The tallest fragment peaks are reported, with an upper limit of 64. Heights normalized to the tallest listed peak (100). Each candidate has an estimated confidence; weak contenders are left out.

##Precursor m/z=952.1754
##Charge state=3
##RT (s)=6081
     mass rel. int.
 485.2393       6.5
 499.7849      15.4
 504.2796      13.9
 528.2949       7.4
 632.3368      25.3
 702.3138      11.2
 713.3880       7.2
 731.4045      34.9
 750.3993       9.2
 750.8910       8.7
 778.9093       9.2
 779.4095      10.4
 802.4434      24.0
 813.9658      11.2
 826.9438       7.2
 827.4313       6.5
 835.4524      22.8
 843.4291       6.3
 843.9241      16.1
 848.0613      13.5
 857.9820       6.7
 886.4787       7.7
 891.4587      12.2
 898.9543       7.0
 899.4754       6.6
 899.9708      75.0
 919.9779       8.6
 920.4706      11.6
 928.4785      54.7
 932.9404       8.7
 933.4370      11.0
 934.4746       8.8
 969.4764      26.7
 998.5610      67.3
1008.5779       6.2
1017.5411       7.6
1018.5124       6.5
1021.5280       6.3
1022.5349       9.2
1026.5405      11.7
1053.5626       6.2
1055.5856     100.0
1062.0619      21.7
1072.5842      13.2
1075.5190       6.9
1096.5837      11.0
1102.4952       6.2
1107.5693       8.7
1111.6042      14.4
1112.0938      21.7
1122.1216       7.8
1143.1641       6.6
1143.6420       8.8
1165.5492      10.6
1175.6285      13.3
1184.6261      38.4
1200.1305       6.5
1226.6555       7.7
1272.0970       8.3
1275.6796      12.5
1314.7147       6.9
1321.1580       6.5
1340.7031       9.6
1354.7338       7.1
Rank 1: SLEEPLKWIAFNAGLEGPVAVQTVER selected as M+1 (0.99)
Modifications: none
Monoisotopic mass: 2852.5072 Da
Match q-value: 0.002
Order taken from the database: S1-F11, P18-V19, T23-V24, E25-R26
Peak assignments: {"499.7849": "y9^2", "504.2796": "y4", "528.2949": "y10^2", "632.3368": "y5", "713.3880": "y14^2", "731.4045": "y6", "750.3993": "b13^2", "778.9093": "b14^2", "779.4095": "b14^2 isotope", "802.4434": "y7", "826.9438": "b15-NH3^2", "835.4524": "b15^2", "891.4587": "b16-NH3^2", "899.9708": "b16^2", "919.9779": "b17-NH3^2", "928.4785": "b17^2", "998.5610": "y9", "1017.5411": "b19-H2O^2", "1026.5405": "b19^2", "1055.5856": "y10", "1062.0619": "b20^2", "1111.6042": "b21^2", "1175.6285": "b22^2", "1184.6261": "y11", "1275.6796": "b24^2", "1314.7147": "b11", "1354.7338": "y13"}

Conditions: Protease: trypsin. The mass spectrometer used was LTQ Orbitrap Velos, with CID as the fragmentation method.